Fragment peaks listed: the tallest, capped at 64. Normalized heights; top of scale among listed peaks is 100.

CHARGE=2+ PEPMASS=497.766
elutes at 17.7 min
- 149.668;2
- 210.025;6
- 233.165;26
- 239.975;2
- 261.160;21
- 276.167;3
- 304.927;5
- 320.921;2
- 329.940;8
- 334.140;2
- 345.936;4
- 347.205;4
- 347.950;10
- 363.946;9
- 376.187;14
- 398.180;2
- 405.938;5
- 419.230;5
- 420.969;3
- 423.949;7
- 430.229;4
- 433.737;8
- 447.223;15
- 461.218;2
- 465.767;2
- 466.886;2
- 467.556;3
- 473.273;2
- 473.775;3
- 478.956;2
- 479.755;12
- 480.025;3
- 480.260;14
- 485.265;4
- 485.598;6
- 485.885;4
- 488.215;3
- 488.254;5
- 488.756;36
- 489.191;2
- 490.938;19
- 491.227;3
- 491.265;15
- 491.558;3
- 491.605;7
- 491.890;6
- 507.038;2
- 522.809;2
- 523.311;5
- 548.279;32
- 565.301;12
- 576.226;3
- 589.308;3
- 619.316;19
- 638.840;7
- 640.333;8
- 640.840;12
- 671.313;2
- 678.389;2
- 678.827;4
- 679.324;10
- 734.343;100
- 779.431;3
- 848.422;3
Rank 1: GASTIAM(ox)LSK
P(correct): 98%
Runners-up: none
PTMs: oxidation on M7
Calculated monoisotopic mass: 993.5165 Da
Matched intensity: 18%
Bond coverage: 5 of 9
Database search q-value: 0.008
Observed mass: 993.517 Da
Fragment annotation:
ion	m/z
y5	565.301
y6	678.389
y7	779.431
y8++	433.737
b5	430.229
b9	848.422
y5-NH3	548.279
precursor-CH4SO++	465.767
precursor-H2O++	488.756

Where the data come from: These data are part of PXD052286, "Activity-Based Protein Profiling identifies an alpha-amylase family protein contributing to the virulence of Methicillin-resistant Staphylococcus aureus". This sample is of Staphylococcus aureus origin. Conditions of this sample: strain: USA300 JE2; material: cells; medium: tryptic soy agar with 100 mM MgCl2; time: 24 h growth; extract: streptavidin enrichment of probe-labelled proteins. For digestion, trypsin was used. Recorded with CID fragmentation (instrument: LTQ Orbitrap).